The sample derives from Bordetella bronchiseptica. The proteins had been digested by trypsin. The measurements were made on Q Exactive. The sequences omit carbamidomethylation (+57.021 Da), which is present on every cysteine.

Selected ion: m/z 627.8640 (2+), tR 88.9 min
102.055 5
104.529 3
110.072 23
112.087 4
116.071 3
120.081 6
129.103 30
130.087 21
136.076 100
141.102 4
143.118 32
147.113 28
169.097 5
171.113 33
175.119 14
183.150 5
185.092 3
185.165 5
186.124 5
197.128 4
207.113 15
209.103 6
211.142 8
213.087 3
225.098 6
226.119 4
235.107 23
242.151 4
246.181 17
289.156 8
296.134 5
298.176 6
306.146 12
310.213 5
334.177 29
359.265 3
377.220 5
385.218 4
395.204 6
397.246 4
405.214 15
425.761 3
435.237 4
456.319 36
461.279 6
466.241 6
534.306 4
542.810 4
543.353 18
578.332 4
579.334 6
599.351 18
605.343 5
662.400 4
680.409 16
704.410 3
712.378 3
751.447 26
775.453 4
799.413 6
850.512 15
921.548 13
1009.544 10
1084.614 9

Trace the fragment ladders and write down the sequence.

Charge 2+ and m/z 627.8640 put the neutral mass of the precursor at 1253.713 Da.

y series from the C-terminal end, starting value H2O + H+ (19.018):
y1 147.113: +128.095 = K
y2 246.181: +99.068 = V
y3 359.265: +113.084 = L/I
y4 456.319: +97.054 = P
y5 543.353: +87.034 = S
y6 680.409: +137.056 = H
y7 751.447: +71.038 = A
y8 850.512: +99.065 = V
y9 921.548: +71.036 = A
y10 1084.614: +163.066 = Y
Gap from the last y ion to MH+: 170.11 = possibly A + V, or G + L/I

For the b series, read from the N-terminus and start from a proton (1.007):
b2 171.113: +170.106 = possibly A + V, or G + L/I
b3 334.177: +163.064 = Y
b4 405.214: +71.037 = A
b? 712.378: +307.164 = an unresolved gap
b? 799.413: +87.035 = S
b? 1009.544: +210.131 = possibly L/I + P
Difference between MH+ less water and the last b ion: 227.17 = possibly K + V

Combined: {170.106}YAVAHSPLVK. These steps give only the mass of each gap. Any L could be I.

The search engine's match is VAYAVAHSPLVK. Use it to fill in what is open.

VA weighs 170.106, for the gap of 170.106.
The whole peptide comes to 1253.713 Da, against 1253.713 measured.

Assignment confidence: firm
Fragment assignments:
147.113,y1
246.181,y2
359.265,y3
456.319,y4
543.353,y5
680.409,y6
751.447,y7
850.512,y8
425.761,y8++
921.548,y9
461.279,y9++
1084.614,y10
542.810,y10++
578.332,y11++
171.113,b2
334.177,b3
405.214,b4
712.378,b7
799.413,b8
1009.544,b10
129.103,y1-H2O
130.087,y1-NH3
662.400,y6-H2O
534.306,y10-NH3++
143.118,a2
377.220,a4
183.150,PL-CO internal
185.092,SP internal
207.113,AY-CO internal
209.103,AH internal
211.142,PL internal
225.098,HS internal
235.107,AY internal
242.151,AVA internal
296.134,AHS internal
298.176,SPL internal
306.146,AYA internal
310.213,PLV internal
395.204,VAHS internal
397.246,SPLV internal
435.237,HSPL internal
110.072,H immonium
136.076,Y immonium